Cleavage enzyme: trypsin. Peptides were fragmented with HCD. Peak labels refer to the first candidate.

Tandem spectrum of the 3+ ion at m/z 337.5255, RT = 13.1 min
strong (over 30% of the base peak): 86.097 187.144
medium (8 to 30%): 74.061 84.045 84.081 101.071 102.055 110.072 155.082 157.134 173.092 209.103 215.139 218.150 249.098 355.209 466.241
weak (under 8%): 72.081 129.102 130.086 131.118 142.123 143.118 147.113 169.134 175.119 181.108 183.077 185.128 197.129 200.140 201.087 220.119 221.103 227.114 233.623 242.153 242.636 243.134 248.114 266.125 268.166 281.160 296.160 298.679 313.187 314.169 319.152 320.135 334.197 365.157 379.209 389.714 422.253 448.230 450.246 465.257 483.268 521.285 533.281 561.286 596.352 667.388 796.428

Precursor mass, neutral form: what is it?
It is 1009.555 Da, since (m/z − 1.00728) × 3 gives that value.

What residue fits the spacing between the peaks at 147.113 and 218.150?
Gap of 71.037 observed, consistent with residue mass 71.037 for alanine (A).

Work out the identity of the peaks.
y(1): 147.113
y(1)^2+: 74.061
y(2): 218.150
y(3): 355.209
y(4): 483.268
y(5): 596.352
y(5)^2+: 298.679
y(6): 667.388
y(6)^2+: 334.197
y(7): 796.428
b(2): 215.139
y(1)-H2O: 129.102
y(1)-NH3: 130.086
y(2)-H2O: 200.140
y(4)-H2O: 465.257
y(4)-NH3: 466.241
y(4)-NH3^2+: 233.623
y(7)-H2O^2+: 389.714
b(2)-H2O: 197.129
a(2): 187.144
AI-CO internal: 157.134
EA-CO internal: 173.092
HA-CO internal: 181.108
EA-H2O internal: 183.077
AI internal: 185.128
EA internal: 201.087
HA internal: 209.103
IE internal: 243.134
QH internal: 266.125
IEA-H2O internal: 296.160
AIQ internal: 313.187
IEA internal: 314.169
IQH internal: 379.209
AIQH internal: 450.246
imm(E-H2O): 84.045
imm(K-NH3): 84.081
imm(L/I): 86.097
imm(Q): 101.071
imm(E): 102.055
imm(H): 110.072

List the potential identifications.
TIEAIQHAK
Conf.: very strong

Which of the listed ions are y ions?
y1, y2, y3, y4, y5, y6 and y7.